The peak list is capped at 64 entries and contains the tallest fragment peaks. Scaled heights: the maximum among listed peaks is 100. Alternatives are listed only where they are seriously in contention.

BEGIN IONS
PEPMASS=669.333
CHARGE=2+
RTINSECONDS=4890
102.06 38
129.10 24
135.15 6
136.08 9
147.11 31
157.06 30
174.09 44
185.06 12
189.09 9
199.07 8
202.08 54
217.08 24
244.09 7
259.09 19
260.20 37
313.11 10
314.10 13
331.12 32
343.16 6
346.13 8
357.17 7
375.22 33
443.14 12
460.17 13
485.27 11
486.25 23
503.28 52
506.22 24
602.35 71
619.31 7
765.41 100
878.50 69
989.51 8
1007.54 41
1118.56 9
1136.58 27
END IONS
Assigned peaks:
y1 +K	147.11
y2 +L	260.20
y3 +D	375.22
y4 +Q	503.28
y5 +V	602.35
y6 +Y	765.41
y7 +L	878.50
y8 +E	1007.54
y9 +E	1136.58
b2 +NS	202.08
b3 +E	331.12
b4 +E	460.17
y1-H2O	129.10
y4-H2O	485.27
y4-NH3	486.25
b2-NH3	185.06
b3-H2O	313.11
b3-NH3	314.10
b4-NH3	443.14
a2	174.09
internal-SE-CO	189.09
internal-SE-H2O	199.07
internal-SE	217.08
internal-QD	244.09
internal-EE	259.09
internal-VQD	343.16
internal-SEE	346.13
internal-QDL	357.17
internal-YVQD	506.22
Imm-E	102.06
Imm-Y	136.08
Possible peptides:
1) NSEELYVQDLK (99%)
Modified residues: none
Formula: C58H92N14O22
Theoretical neutral mass: 1336.6511 Da
Cleavage: one end was not made by the enzyme
Order not shown by the fragments: N1-S2

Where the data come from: Protease for the digest: trypsin. Measured on Q Exactive Plus.